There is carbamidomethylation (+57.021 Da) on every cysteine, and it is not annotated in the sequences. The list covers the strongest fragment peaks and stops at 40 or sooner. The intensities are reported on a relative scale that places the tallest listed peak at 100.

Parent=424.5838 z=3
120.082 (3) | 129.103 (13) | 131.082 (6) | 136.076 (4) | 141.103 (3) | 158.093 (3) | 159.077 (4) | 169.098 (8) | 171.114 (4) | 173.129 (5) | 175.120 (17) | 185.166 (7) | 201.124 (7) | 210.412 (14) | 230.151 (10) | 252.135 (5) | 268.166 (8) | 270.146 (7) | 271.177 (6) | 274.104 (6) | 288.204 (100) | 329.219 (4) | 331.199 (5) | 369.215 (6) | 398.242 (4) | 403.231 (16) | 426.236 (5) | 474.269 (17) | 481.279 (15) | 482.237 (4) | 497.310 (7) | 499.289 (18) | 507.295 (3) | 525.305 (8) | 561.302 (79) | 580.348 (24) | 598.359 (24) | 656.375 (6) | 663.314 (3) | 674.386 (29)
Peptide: TKTPAVLSADLR - 0.99
Modifications: none
Matched intensity: 85%
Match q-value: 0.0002
Protein: Electron transfer flavoprotein subunit beta (Etfb, Q8MR58)
Organism: Drosophila melanogaster
Neutral mass: 1270.730 Da
Matched peaks: y2 (288.204); y5 (561.302); y6 (674.386); b6-H2O (580.348); b6 (598.359); b5 (499.289); y4 (474.269); y1 (175.120); y3 (403.231); b5-H2O (481.279); b2 (230.151); internal PA (169.098); internal PAV (268.166); internal TPA (270.146); internal LS (201.124); internal SA-CO (131.082); internal TPAV (369.215); y2-NH3 (271.177); internal SAD (274.104); y6-H2O (656.375); internal LS-CO (173.129); b3 (331.199); internal TPA-H2O (252.135); internal SA (159.077); internal AV (171.114); internal KTPA (398.242); y1-NH3 (158.093); internal PA-CO (141.103)

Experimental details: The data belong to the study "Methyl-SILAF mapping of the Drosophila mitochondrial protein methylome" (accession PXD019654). Organism(s): Drosophila melanogaster. Proteolysis: trypsin. The peptide ions were fragmented by HCD.